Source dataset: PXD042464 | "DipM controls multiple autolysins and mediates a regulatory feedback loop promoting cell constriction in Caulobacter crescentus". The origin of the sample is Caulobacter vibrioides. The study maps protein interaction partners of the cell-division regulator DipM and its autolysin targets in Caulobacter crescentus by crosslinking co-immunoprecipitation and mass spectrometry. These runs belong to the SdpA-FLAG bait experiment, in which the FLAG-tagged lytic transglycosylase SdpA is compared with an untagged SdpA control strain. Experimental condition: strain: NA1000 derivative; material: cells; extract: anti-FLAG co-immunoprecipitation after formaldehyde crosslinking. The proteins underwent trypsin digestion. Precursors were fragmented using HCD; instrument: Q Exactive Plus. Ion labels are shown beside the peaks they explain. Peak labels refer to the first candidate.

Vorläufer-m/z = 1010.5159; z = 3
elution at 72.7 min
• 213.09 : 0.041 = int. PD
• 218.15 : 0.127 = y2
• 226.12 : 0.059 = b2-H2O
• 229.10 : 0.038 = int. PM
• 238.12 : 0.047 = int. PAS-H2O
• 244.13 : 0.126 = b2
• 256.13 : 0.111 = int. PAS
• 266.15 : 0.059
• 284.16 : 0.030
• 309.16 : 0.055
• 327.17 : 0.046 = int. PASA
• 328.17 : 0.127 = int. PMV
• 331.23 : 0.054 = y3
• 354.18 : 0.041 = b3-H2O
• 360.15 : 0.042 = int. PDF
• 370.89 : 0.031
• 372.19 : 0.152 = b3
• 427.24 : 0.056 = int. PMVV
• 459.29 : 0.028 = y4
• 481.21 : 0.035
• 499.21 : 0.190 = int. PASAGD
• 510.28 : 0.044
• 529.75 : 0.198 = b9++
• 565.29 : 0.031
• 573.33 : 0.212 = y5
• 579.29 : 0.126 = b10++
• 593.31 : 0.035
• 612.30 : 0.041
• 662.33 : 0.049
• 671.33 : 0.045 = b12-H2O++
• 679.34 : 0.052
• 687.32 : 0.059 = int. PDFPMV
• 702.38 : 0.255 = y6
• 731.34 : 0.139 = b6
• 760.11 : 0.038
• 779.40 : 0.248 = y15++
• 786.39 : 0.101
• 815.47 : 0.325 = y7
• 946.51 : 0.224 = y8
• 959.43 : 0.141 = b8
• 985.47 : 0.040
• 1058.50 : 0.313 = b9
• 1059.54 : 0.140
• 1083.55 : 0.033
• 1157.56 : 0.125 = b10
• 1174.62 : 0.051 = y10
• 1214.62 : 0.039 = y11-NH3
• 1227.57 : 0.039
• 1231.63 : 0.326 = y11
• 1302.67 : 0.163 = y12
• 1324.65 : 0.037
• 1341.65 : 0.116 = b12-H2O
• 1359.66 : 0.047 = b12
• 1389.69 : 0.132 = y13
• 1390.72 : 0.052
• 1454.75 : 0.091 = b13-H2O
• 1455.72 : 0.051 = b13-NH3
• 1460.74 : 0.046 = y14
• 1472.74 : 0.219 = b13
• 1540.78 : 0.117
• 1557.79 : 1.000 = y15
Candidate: DKQPDFPMVVTTLPASAGDLMLENQLAK
Probability: 99%
Monoisotopic mass: 3028.5249 Da; Explained intensity: 85%; Bonds covered: 20 of 27; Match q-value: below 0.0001; Measured neutral mass: 3028.526 Da; Stretches of unproven order: D1-K2, P4-F6, P7-M8, D19-L20, A27-K28